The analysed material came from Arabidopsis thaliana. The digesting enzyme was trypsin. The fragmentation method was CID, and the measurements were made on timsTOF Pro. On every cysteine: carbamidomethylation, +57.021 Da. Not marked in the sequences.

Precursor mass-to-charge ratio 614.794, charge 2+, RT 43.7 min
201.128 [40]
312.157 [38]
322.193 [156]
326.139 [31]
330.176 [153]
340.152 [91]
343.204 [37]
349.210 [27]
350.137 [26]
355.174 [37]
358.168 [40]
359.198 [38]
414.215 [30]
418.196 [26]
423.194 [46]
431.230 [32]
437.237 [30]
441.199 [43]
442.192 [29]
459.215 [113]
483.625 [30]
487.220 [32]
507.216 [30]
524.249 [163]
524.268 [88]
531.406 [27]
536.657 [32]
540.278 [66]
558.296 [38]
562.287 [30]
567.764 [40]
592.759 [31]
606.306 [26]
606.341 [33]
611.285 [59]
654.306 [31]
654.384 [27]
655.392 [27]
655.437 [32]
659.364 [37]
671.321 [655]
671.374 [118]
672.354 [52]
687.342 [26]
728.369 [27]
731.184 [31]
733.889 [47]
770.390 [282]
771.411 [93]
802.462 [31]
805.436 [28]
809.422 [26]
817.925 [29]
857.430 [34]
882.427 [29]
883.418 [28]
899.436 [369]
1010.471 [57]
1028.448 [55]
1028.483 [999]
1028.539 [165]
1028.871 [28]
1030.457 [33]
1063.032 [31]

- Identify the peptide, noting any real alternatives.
  TVEEVFSDFR [99%]

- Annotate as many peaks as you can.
  201.128,b2
312.157,b3-H2O
322.193,y2
330.176,b3
340.152,int(VEE-H2O)
350.137,int(FSD)
358.168,int(VEE)
441.199,b4-H2O
459.215,b4
507.216,y4-NH3
524.249,y4
540.278,b5-H2O
654.306,y5-NH3
671.321,y5
687.342,b6-H2O
770.390,y6
899.436,y7
1010.471,y8-H2O
1028.483,y8

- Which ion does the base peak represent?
  The peak at m/z 1028.483 is y8: the last 8 residues (EEVFSDFR), charge 1+.

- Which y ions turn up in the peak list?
  y2, y4, y5, y6, y7 and y8.